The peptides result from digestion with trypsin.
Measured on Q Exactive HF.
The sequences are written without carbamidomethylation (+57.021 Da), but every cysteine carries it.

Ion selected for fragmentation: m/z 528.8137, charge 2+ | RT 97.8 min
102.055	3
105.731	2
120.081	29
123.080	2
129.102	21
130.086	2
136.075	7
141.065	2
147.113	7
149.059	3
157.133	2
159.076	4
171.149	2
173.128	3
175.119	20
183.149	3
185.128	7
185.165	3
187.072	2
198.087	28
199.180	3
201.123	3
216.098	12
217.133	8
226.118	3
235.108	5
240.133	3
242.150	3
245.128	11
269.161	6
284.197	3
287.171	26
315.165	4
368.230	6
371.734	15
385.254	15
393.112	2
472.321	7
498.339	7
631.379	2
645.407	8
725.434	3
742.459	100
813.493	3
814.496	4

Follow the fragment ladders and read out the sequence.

Precursor m/z = 528.8137, charge = 2+, neutral mass = 1055.613 Da.

y series, C-terminal end first, starting from the mass of water plus a proton (19.018):
y1 175.119: +156.101 = R
y3 385.254: +210.135 = tentatively L/I + P, order unknown
y4 498.339: +113.085 = L/I
y5 645.407: +147.068 = F
y6 742.459: +97.052 = P
Last y -> MH+ (whole peptide): 314.16 = tentatively K + W, order unknown

b-ion ladder, read starting at the N-terminus, from a single proton (1.007):
b2 159.076: +158.069 = tentatively A + S, or G + T, order unknown
b3 216.098: +57.022 = G
b4 315.165: +99.067 = V

Reading, N- to C-terminus: <158.069>GVPFL<210.135>R (unresolved stretches are given as masses). Read L as L or I.

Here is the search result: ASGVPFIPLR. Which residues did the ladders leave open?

158.069 = AS (calculated 158.069)
210.135 = PL (calculated 210.137)
Whole peptide: calculated 1055.613 Da, measured 1055.613.

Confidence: confident
Assignments: 175.119 is y1 | 385.254 is y3 | 498.339 is y4 | 645.407 is y5 | 742.459 is y6 | 371.734 is y6²⁺ | 159.076 is b2 | 216.098 is b3 | 315.165 is b4 | 368.230 is y3-NH3 | 725.434 is y6-NH3 | 141.065 is b2-H2O | 198.087 is b3-H2O | 287.171 is a4 | 217.133 is int(PF-CO) | 245.128 is int(PF) | 120.081 is imm F